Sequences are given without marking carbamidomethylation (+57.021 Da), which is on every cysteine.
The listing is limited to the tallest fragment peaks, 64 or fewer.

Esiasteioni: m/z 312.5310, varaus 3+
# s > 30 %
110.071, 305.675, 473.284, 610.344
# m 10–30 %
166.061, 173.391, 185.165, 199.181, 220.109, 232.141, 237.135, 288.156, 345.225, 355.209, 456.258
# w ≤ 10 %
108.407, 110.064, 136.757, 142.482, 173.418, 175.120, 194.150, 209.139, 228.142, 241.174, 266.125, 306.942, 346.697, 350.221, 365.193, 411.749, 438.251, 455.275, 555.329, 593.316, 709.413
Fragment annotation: 110.071 -> imm. H, 175.120 -> y1, 199.181 -> a2, 209.139 -> int. VH-CO, 232.141 -> y2, 237.135 -> int. VH, 266.125 -> int. HQ, 305.675 -> y5++, 345.225 -> y3, 346.697 -> y6-NH3++, 350.221 -> int. IVH, 355.209 -> y6++, 365.193 -> int. VHQ, 411.749 -> y7++, 455.275 -> y4-H2O, 456.258 -> y4-NH3, 473.284 -> y4, 593.316 -> y5-NH3, 610.344 -> y5, 709.413 -> y6
Candidate: LIVHQLGR
Posterior probability: 99%
Mods: none
Molecular formula: C42H74N14O10
Monoisotopic mass: 934.5712 Da
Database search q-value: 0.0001
Protein: Phosphoribosylformylglycinamidine synthase subunit PurL (purL, A0A0D8FVE9)
Position in protein: 18-25
Organism: Ferrimicrobium acidiphilum
Neutral mass: 934.571 Da
Stretches of unproven order: none

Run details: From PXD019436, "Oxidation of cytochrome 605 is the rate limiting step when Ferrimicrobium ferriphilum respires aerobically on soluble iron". Source organism: Ferrimicrobium acidiphilum DSM 19497. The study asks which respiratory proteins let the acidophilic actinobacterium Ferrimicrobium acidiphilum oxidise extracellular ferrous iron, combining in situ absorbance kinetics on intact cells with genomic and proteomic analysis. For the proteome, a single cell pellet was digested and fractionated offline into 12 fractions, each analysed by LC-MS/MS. Experimental condition: run type: fraction series; strain: DSM 19497; material: cells; fraction: basic reverse phase fraction 12. Enzyme: trypsin. Note that the data were acquired on Orbitrap Fusion with HCD fragmentation.